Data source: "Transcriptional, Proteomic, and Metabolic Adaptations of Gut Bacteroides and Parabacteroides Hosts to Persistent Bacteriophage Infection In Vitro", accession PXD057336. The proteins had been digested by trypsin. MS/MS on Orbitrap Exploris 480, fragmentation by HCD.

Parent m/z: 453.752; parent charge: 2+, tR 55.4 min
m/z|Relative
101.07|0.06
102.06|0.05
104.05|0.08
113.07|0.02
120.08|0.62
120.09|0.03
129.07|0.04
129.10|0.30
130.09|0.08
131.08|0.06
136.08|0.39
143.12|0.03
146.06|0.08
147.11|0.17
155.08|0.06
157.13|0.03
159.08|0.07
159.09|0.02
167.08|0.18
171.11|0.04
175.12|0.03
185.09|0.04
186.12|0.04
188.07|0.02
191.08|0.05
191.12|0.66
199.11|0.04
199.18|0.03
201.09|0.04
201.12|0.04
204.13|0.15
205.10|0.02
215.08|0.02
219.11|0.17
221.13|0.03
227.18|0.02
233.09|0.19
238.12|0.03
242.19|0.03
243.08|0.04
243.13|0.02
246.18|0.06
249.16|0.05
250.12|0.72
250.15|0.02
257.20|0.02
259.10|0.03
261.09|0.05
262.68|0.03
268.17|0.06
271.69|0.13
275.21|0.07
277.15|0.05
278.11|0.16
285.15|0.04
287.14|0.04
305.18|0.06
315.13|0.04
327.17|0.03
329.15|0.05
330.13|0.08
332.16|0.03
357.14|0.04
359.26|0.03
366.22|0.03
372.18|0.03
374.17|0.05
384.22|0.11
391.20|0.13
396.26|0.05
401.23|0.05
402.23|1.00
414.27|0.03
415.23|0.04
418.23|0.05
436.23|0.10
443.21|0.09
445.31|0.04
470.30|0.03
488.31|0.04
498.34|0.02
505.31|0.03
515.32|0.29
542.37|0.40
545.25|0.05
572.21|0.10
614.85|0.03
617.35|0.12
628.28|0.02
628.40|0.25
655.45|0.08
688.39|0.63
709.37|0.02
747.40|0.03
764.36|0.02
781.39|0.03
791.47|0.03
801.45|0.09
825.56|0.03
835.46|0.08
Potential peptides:
- AFAEELVK | 99%
Share of listed intensity explained: 32% | Backbone bonds with an ion: 7 of 7 | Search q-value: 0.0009
Assignments: 102.06 -> imm(E), 120.08 -> imm(F), 129.10 -> y1-H2O, 130.09 -> y1-NH3, 147.11 -> y1, 191.12 -> a2, 219.11 -> b2, 246.18 -> y2, 330.13 -> int. AEE, 359.26 -> y3, 372.18 -> int. EEL, 418.23 -> y7(2+), 443.21 -> int. AEEL, 470.30 -> y4-H2O, 488.31 -> y4, 617.35 -> y5, 688.39 -> y6, 835.46 -> y7
Apparently also in the isolation window: EMASNGLIPGIKK, 3+, precursor 453.26. Ions: 261.09 -> b2, 275.21 -> y2, 445.31 -> y4, 542.37 -> y5, 655.45 -> y6, 825.56 -> y8